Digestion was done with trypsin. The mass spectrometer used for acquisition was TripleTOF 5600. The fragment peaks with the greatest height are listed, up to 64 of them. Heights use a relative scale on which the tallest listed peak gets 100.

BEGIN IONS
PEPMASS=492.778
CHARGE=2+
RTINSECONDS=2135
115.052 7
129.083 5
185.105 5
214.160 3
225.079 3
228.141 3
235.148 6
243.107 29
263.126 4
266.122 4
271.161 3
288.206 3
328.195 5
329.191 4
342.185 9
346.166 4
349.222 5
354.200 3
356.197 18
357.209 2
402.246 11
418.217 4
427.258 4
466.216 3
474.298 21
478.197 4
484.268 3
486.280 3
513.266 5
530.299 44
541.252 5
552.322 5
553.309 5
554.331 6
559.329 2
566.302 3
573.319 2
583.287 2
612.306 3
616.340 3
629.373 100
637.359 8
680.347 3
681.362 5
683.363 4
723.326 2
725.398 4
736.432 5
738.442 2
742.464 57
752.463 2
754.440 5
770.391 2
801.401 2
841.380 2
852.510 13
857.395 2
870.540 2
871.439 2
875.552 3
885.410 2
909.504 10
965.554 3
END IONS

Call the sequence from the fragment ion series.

The precursor has m/z 492.778 and charge 2+, which gives a neutral mass of 983.541 Da.

y series | from C-terminus | start H2O + H+ (19.018):
y2 288.206: +269.188 = possibly L/I + R (order not shown)
y3 402.246: +114.040 = N
y4 530.299: +128.053 = Q
y5 629.373: +99.074 = V
y6 742.464: +113.091 = L/I
Taking the last y ion from MH+ leaves 242.08 = possibly N + Q (order not shown)

b ions: N-terminus first, starting mass one proton (1.007):
b(n) 115.052: +114.045 = a gap consistent with N, or G + G
b(n) 243.107: +128.055 = Q
b(n) 356.197: +113.090 = L/I

Sequence with mass gaps: [114.045 Da]QLVQN[269.188 Da]. Mass does not tell L from I, so L stands for either.

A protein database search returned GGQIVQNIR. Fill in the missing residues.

114.045: GG, 114.043 by calculation
269.188: IR, 269.185 by calculation
Its calculated mass is 983.551 Da, and the precursor gives 983.541.

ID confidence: very likely
Matched peaks:
- b2+, 115.052
- b3+, 243.107
- y2+, 288.206
- b4+, 356.197
- y3+, 402.246
- p-NH3++, 484.268
- y4+, 530.299
- b6-NH3+, 566.302
- y5+, 629.373
- b7-NH3+, 680.347
- y6+, 742.464